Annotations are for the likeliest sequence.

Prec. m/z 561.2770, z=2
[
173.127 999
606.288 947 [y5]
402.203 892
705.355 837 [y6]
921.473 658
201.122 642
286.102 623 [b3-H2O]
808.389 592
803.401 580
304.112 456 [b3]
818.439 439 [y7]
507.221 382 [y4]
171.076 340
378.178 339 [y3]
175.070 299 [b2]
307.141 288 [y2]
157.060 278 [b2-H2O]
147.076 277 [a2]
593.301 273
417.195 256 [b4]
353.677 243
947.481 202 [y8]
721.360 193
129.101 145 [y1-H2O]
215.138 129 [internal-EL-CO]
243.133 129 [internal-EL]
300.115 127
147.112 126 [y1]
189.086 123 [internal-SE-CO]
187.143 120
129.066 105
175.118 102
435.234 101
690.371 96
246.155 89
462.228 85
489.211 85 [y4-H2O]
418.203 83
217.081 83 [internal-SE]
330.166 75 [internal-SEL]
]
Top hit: SSELVVEAC[Carbamidomethyl]K
Confidence in the match: 0.99
Modifications: carbamidomethylation on C9
Formula: C46H80N12O18S
Error: -3.5 ppm
Bond coverage: 8 of 9
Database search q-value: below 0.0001
Protein match: DNA-directed RNA polymerases I and III subunit RPAC1 (rpac-40, Q9UAY9)
Precursor neutral mass: 1120.539 Da

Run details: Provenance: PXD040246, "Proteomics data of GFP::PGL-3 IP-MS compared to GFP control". The sample originates from Caenorhabditis elegans. The peptides come from proteins digested with trypsin. Instrument used: Orbitrap Exploris 480. Fragmentation used: HCD.